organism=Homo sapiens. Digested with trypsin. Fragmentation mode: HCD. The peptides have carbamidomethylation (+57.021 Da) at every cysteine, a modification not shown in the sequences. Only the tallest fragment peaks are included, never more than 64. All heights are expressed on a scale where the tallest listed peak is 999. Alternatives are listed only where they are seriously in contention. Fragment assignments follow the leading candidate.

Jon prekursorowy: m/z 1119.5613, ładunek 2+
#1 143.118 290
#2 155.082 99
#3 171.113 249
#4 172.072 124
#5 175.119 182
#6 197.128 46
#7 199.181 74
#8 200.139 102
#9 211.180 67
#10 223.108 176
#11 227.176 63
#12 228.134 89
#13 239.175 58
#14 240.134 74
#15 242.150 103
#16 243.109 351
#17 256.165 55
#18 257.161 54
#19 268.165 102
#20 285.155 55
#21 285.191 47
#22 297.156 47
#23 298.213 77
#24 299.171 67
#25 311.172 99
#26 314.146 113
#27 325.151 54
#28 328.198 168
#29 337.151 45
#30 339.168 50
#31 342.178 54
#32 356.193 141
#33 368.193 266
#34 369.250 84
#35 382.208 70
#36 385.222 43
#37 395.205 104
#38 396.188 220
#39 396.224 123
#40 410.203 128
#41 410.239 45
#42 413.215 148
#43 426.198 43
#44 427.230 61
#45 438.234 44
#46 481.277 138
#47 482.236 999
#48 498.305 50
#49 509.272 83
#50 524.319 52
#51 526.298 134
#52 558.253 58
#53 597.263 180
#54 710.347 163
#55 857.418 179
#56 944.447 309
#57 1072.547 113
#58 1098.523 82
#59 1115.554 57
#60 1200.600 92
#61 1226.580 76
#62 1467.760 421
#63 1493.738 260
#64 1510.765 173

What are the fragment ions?
y1 +R (175.12), y3 +GY (395.21), y4 +S (482.24), y5 +D (597.26), y6 +L (710.35), y7 +F (857.42), y8 +S (944.45), y9 +K(carb) (1115.55), y13 (1510.77), b2 +AV (171.11), b3 +A (242.15), b4 +G (299.17), b5 +N (413.22), b6 +I (526.30), y9-NH3 (1098.52), y10-NH3 (1226.58), y13-NH3 (1493.74), b5-NH3 (396.19), b6-NH3 (509.27), a2 (143.12), a5 (385.22), a6 (498.31), int PG (155.08), int GN (172.07), int NI-CO (200.14), int NI (228.13), int AGN (243.11), int PGL (268.17), int GNI (285.16), int VAGN (342.18), int AGNI (356.19), int PGLQ (396.22)

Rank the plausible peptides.
AVAGNISDPGLQK(carb)SFLDSGYR 99%

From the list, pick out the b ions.
b2, b3, b4, b5 and b6.

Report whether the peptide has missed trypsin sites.
Count: 0.